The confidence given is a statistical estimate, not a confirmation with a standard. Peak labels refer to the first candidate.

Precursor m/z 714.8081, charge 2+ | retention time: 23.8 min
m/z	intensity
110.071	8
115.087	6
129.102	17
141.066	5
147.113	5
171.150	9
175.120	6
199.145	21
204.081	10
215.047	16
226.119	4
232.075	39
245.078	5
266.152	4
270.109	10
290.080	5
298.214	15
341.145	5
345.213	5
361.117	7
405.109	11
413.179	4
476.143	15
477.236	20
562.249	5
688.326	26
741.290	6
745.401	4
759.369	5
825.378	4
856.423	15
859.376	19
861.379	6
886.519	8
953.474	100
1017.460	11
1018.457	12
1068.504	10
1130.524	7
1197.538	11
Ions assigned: 147.113 (y1 +K) | 688.326 (y5) | 759.369 (y6 +A) | 856.423 (y7 +P) | 953.474 (y8 +P) | 477.236 (y8++) | 1068.504 (y9 +D) | 1197.538 (y10 +E) | 232.075 (b2 +AC[Carbamidomethyl]) | 361.117 (b3 +E) | 476.143 (b4 +D) | 741.290 (b7 +PPA) | 129.102 (y1-H2O) | 204.081 (a2) | 245.078 (internal ED) | 266.152 (internal PPA) | 290.080 (internal C[Carbamidomethyl]E) | 405.109 (internal C[Carbamidomethyl]ED) | 413.179 (internal PWE)
Ranked matches:
  AC[Carbamidomethyl]EDPPAPWEEK: 0.99
Theoretical neutral mass: 1427.6027 Da
Error: -0.8 ppm
Share of listed intensity explained: 63%
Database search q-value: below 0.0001
Species: Homo sapiens
Observed mass: 1427.602 Da
Order taken from the database: A1-C2, P8-E11

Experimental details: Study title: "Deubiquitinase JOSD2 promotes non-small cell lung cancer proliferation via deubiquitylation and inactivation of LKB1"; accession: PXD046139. In terms of species, the sample is from Homo sapiens. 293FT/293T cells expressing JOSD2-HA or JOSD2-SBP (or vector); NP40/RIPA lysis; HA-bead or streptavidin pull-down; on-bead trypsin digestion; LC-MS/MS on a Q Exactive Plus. Recorded for this sample: material: cell lysate affinity pull-down. Peptides were generated by digestion with trypsin. Setup: Q Exactive Plus, HCD.